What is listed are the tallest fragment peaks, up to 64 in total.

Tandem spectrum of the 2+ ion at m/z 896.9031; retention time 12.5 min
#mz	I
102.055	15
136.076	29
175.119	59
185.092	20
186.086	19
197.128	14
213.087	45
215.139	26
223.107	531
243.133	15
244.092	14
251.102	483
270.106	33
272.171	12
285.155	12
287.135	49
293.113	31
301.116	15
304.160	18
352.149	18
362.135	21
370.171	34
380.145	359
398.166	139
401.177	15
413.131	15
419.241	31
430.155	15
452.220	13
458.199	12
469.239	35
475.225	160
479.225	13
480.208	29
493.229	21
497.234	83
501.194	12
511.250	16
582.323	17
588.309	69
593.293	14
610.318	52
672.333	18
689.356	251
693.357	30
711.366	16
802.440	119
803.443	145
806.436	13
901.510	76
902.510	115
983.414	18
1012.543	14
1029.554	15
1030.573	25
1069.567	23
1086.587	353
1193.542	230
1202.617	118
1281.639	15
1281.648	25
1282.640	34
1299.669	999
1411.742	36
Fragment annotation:
175.119  y1 +R
272.171  y2 +P
419.241  y3 +F
983.414  y8
1193.542  y10 +PL
186.086  b2 +AN
430.155  b4 +ED
501.194  b5 +A
413.131  b4-NH3
287.135  a3
102.055  immonium E
Potential peptides:
* ANEDAVPLC[Carbamidomethyl]MSADFPR	0.90
PTMs: carbamidomethylation on C9
Theoretical neutral mass: 1791.7920 Da
Precursor mass error: -0.2 ppm
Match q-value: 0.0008
Neutral mass: 1791.792 Da
Order not fixed by the main ion series: A1-N2, E3-D4, P7-L8, C9-D13

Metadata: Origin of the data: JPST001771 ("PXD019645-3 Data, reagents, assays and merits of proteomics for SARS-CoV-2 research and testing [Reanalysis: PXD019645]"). Sample conditions: material: cells. The enzyme used for digestion was trypsin. The instrument used was Orbitrap Fusion Lumos.